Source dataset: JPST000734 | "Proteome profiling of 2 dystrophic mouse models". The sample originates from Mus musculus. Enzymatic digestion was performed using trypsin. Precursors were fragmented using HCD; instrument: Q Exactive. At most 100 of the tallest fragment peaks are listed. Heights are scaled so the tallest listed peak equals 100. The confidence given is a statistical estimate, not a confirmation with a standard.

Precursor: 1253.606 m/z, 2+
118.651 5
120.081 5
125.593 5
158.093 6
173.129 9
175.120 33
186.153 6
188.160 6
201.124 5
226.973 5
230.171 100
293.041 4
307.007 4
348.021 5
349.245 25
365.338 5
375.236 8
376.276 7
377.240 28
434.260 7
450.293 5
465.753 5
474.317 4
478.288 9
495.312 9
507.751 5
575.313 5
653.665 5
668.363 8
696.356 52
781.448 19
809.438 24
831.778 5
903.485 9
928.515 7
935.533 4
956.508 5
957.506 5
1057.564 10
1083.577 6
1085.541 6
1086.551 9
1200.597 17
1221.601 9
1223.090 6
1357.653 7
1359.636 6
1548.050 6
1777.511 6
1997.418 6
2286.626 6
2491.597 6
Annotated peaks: [(175.120, "y1 +R"), (375.236, "y3 +SI"), (575.313, "y5 +AE"), (903.485, "y9"), (377.240, "b1 +[TMT6plex]-F"), (478.288, "b2 +T"), (696.356, "b3 +W[Dioxidation]"), (809.438, "b4 +L"), (956.508, "b5 +F"), (1085.541, "b6 +E"), (1359.636, "b8 +NC[Carbamidomethyl]"), (158.093, "y1-NH3"), (1083.577, "y11-CH4SO"), (1357.653, "y13-CH4SO"), (349.245, "a1"), (450.293, "a2"), (668.363, "a3"), (781.448, "a4"), (928.515, "a5"), (1057.564, "a6"), (1221.601, "prec-CH4SO²⁺"), (173.129, "int(SL-CO)"), (201.124, "int(SL)"), (120.081, "imm(F)"), (230.171, "intact tag"), (957.506, "b5 isotope")]
Candidate sequences:
* [TMT6plex]-FTW[Dioxidation]LFENC[Carbamidomethyl]PM[Oxidation]GSLAAESIR (moderate)
* [TMT6plex]-FTW[Dioxidation]LFENC[Carbamidomethyl]P[Oxidation]MGSLAAESIR (very low)
Protein match: Xin actin-binding repeat-containing protein 1 (Xirp1, O70373); Taxon: Mus musculus; Measured neutral mass: 2505.197 Da